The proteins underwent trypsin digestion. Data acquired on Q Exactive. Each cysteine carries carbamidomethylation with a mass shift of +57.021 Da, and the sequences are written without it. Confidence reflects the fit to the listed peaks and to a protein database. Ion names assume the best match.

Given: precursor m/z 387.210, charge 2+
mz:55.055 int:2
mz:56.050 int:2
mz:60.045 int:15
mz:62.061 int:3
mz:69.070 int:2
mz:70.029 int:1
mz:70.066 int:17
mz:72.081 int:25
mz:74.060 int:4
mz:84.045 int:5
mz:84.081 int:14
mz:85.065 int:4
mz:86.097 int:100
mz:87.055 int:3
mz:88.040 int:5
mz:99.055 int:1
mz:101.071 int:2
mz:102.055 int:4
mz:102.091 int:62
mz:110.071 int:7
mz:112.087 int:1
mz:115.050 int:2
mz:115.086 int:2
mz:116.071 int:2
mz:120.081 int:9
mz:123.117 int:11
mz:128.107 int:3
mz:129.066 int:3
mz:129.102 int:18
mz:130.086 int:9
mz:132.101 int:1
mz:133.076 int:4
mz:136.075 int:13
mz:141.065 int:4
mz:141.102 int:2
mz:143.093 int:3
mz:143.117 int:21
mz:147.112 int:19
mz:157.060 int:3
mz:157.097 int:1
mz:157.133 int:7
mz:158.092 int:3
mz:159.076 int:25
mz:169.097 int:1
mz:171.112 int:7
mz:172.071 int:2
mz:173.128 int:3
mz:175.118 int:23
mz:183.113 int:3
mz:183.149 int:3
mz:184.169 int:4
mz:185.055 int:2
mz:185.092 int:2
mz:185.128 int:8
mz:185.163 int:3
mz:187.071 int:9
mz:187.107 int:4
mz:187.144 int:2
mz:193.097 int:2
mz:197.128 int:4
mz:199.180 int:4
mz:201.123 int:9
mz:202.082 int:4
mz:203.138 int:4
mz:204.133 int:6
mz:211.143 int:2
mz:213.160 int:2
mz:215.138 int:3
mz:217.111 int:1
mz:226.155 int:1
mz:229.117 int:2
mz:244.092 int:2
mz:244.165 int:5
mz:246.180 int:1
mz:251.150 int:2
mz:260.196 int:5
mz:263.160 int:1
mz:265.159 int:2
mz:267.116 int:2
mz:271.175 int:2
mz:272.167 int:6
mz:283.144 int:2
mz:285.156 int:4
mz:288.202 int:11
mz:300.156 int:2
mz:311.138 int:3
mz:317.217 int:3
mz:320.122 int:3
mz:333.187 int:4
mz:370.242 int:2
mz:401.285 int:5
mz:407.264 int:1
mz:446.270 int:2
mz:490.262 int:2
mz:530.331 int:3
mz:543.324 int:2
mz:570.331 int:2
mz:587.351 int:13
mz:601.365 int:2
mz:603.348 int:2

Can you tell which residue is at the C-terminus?
It is arginine (R).

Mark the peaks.
175.118 y1 +R, 288.202 y2 +L, 401.285 y3 +L, 530.331 y4 +E, 587.351 y5 +G, 187.071 b2 +DA, 244.092 b3 +G, 158.092 y1-NH3, 271.175 y2-NH3, 88.040 a1, 159.076 a2, 300.156 GEL internal, 84.045 immonium E-H2O, 86.097 immonium L/I, 102.055 immonium E, 112.087 immonium R-NH3

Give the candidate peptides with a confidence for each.
DAGELLR
Conf.: very strong, 99%

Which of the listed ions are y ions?
y1, y2, y3, y4 and y5.

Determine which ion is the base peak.
m/z 86.097 is identified as immonium L/I, representing the immonium ion of leucine or isoleucine.